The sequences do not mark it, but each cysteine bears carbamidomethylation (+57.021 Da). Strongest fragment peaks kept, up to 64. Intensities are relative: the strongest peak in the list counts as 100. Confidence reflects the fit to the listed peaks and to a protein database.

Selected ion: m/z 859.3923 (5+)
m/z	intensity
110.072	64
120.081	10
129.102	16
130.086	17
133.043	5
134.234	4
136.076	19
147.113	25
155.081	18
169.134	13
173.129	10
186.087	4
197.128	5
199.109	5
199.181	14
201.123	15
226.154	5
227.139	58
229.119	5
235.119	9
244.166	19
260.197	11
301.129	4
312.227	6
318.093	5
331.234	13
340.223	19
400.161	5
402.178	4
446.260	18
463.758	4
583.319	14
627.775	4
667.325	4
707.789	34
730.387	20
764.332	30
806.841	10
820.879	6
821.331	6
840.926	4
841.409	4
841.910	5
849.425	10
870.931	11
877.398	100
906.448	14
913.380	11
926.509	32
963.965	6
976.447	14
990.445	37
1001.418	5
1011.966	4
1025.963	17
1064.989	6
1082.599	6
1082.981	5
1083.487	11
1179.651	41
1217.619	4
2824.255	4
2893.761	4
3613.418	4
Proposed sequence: (+42.01)-ALLCYNRGCGQRFDPEANSDDACTYHPGVPVFHDALK
Confidence: 99%
Mods: acetylation on the N-terminus; Formula: C185H274N54O59S3; Calculated monoisotopic mass: 4291.9262 Da; Cleavages seen: 18 of 36; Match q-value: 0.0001; Species: Mus musculus; Observed mass: 4291.925 Da
Ions assigned: imm H (110.072), imm F (120.081), y1-H2O (129.102), y1-NH3 (130.086), imm C(cam) (133.043), imm Y (136.076), y1 (147.113), int(PG) (155.081), int(VP-CO) (169.134), int(GQ) (186.087), int(VP) (197.128), b2 (227.139), int(HP) (235.119), y2 (260.197), int(YH) (301.129), a3 (312.227), int(SDD) (318.093), y3 (331.234), b3 (340.223), int(FHD) (400.161), int(TYH) (402.178), y4 (446.260), y8^2+ (463.758), y5 (583.319), y6 (730.387), y15^2+ (870.931), b14^2+ (877.398), y16^2+ (906.448), y8 (926.509), y17^2+ (963.965), b16^2+ (990.445), b17^2+ (1025.963), y19^2+ (1064.989), y10 (1082.599), b18^2+ (1082.981), b18^2+ M+1 (1083.487), y11 (1179.651)

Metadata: Biological source: Mus musculus. Conditions of this sample: fraction: SAX fraction pH 3. Enzyme: trypsin. Which fragmentation method? HCD.